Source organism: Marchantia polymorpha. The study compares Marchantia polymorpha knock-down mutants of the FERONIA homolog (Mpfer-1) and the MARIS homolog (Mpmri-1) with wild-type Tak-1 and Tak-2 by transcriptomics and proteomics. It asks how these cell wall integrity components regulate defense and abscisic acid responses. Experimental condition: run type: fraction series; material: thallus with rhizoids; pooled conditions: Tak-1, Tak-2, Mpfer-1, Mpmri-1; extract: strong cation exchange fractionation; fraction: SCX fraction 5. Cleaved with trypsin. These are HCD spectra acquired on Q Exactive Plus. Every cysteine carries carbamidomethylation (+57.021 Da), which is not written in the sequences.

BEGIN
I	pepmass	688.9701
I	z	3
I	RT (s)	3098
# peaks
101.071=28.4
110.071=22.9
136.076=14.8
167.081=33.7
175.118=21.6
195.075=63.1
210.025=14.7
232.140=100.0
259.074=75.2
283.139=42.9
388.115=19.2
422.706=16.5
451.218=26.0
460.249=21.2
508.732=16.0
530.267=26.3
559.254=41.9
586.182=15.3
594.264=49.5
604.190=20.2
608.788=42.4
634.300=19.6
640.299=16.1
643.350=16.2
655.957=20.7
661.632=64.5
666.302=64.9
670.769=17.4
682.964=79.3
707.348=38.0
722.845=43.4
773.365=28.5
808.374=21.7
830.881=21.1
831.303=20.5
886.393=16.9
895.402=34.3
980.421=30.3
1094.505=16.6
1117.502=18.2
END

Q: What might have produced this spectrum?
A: QM(ox)EDTLDVTDGHITNM(ox)GR 0.99

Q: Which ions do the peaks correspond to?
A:
- a1, 101.071
- Imm-H, 110.071
- y1, 175.118
- y2, 232.140
- b2-NH3, 259.074
- b3-NH3, 388.115
- y7^2, 422.706
- y8^2, 451.218
- y9^2, 508.732
- y5-CH4SO, 530.267
- y10^2, 559.254
- y5, 594.264
- b5-NH3, 604.190
- y11^2, 608.788
- y12-CH4SO^2, 634.300
- y6-CH4SO, 643.350
- y12^2, 666.302
- b12-H2O^2, 670.769
- precursor-H2O^3, 682.964
- y6, 707.348
- y13^2, 722.845
- y14^2, 773.365
- y15^2, 830.881
- y16-H2O^2, 886.393
- y16^2, 895.402
- y10, 1117.502

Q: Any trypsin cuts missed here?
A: Zero.

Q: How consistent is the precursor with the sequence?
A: Calc. m/z 688.9702, error -0.2 ppm.